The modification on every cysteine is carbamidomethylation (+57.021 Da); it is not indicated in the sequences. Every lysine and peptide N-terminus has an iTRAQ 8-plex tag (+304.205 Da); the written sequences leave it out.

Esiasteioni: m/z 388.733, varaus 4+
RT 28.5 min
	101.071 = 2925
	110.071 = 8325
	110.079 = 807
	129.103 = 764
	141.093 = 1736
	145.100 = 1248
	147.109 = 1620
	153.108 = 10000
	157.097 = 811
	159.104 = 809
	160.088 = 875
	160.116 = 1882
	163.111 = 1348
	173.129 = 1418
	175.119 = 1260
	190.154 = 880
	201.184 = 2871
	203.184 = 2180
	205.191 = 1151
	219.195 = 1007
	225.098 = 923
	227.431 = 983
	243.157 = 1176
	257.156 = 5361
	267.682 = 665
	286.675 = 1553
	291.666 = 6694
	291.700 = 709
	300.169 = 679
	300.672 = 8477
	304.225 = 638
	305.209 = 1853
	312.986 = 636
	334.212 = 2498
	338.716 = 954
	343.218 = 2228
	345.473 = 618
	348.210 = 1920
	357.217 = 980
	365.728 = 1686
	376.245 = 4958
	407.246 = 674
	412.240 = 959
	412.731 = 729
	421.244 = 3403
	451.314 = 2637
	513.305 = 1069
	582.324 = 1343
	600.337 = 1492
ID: AHSIQIM[+15.9949]K
How sure: 98%
Other possibilities: none close
Molecular formula: C54[13C]14H118N18[15N]2O18S | Monoisotopic mass: 1550.9064 Da | Matched intensity: 53% | Cleavages seen: 6 of 7
Annotation:
300.672 → b3++
110.071 → H immonium
291.666 → b3-H2O++
257.156 → b2++
376.245 → b1+
421.244 → b5++
101.071 → Q immonium
451.314 → y1+
348.210 → b4-H2O++
305.209 → tag ion
600.337 → b3+
582.324 → b3-H2O+
513.305 → b2+
357.217 → b4++
412.240 → b5-H2O++
225.098 → int. HS
412.731 → b5-NH3++

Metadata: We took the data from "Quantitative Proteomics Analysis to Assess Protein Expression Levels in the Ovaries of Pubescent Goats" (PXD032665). The biological material was derived from Capra hircus. Recorded for this sample: strain: Anhui white goat; material: ovary; itraq mix: prepubertal and pubertal ovaries. Digestion enzyme: trypsin. Note that the instrument was Q Exactive HF.